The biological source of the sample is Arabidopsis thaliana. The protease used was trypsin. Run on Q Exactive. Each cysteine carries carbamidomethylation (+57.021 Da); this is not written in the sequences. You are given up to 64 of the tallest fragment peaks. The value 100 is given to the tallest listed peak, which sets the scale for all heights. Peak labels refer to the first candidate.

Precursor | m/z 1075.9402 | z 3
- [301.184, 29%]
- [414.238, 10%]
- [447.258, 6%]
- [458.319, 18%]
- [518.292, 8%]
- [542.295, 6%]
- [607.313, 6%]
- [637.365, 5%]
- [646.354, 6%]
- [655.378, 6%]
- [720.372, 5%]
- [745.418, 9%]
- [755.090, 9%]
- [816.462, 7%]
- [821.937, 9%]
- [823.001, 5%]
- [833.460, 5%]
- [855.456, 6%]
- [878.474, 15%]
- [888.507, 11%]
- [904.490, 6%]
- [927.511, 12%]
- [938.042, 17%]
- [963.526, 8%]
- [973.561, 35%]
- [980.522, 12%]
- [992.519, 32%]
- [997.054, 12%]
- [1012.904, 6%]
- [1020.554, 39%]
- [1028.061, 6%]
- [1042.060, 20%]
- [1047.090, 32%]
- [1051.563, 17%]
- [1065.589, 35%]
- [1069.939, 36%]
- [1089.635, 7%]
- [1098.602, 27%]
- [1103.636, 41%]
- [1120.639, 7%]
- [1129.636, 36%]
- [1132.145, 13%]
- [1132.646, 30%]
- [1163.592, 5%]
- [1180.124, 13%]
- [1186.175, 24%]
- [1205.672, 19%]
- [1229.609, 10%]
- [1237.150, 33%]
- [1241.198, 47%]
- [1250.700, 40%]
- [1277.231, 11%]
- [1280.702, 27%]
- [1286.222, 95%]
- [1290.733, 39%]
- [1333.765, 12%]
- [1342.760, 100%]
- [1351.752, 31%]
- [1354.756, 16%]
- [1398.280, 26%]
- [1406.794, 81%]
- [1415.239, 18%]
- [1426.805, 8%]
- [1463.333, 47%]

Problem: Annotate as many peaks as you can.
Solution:
447.258,y5
518.292,y6
646.354,y7
745.418,y8
816.462,y9
963.526,y10
1020.554,y11
1280.702,y13
1351.752,y14
997.054,y20(2+)
1065.589,y21(2+)
1129.636,y22(2+)
1186.175,y23(2+)
1250.700,y24(2+)
1286.222,y25(2+)
1342.760,y26(2+)
1406.794,y27(2+)
1463.333,y28(2+)
414.238,b4
542.295,b5
655.378,b6
855.456,b8
888.507,b16(2+)
938.042,b17(2+)
973.561,b18(2+)
1047.090,b19(2+)
1103.636,b20(2+)
1132.145,b21(2+)
1205.672,b22(2+)
1241.198,b23(2+)
1290.733,b24(2+)
1354.756,b25(2+)
1120.639,y22-H2O(2+)
1277.231,y25-H2O(2+)
1333.765,y26-H2O(2+)
1398.280,y27-NH3(2+)
637.365,b6-H2O
1069.939,prec-H2O(3+)
1132.646,b21(2+) isotope

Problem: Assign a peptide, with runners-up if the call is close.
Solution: TAQLQLAEIKHARLAMVAFLGFAVQAAATGK, very high, 99%